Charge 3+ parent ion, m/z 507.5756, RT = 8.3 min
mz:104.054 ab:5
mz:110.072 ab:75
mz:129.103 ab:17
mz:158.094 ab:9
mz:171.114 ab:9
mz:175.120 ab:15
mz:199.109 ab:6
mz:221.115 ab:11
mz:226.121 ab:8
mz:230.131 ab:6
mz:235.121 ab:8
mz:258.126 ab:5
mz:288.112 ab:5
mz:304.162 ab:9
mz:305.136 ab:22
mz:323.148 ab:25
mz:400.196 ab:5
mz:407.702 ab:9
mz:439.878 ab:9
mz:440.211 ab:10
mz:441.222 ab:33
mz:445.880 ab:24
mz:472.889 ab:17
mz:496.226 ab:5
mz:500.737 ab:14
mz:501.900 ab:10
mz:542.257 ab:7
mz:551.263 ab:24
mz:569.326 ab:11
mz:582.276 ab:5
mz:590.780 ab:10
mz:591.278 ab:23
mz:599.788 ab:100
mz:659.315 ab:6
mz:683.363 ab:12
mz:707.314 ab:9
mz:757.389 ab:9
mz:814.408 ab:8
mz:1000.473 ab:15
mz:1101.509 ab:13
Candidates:
* NAHPTGEMNKHER - 99%
Modifications: none
Elemental formula: C61H97N23O21S
Precursor mass error: +6.5 ppm
Explained intensity: 84%
Cleavages seen: 10 of 12
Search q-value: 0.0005
Observed mass: 1519.705 Da
Peptide ends: one end was not made by the enzyme
Stretches of unproven order: N1-A2, G6-E7
Peak annotations: 104.05 [imm(M)], 110.07 [imm(H)], 158.09 [a2], 171.11 [int. PT-CO], 175.12 [y1], 199.11 [int. PT], 221.12 [y3++], 235.12 [int. HP], 304.16 [y2], 305.14 [b3-H2O], 323.15 [b3], 400.20 [y10+++], 407.70 [y6++], 441.22 [y3], 445.88 [y11+++], 500.74 [y8++], 501.90 [precursor-NH3+++], 542.26 [y9-H2O++], 551.26 [y9++], 569.33 [y4], 590.78 [y10-H2O++], 591.28 [y10-NH3++], 599.79 [y10++], 659.32 [y11-H2O++], 683.36 [y5], 707.31 [b7], 814.41 [y6], 1000.47 [y8], 1101.51 [y9]

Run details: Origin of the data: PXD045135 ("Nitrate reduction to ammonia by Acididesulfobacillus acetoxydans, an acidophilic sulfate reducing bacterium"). Organism: Acididesulfobacillus acetoxydans. Recorded for this sample: strain: DSM 29876; material: cells; medium: anoxic basal medium with glycerol and yeast extract; time: mid-exponential phase; treatment: sulfate as electron acceptor (20 mM sulfate). enzyme=trypsin. Spectra were acquired by HCD fragmentation; the instrument was Orbitrap Exploris 480.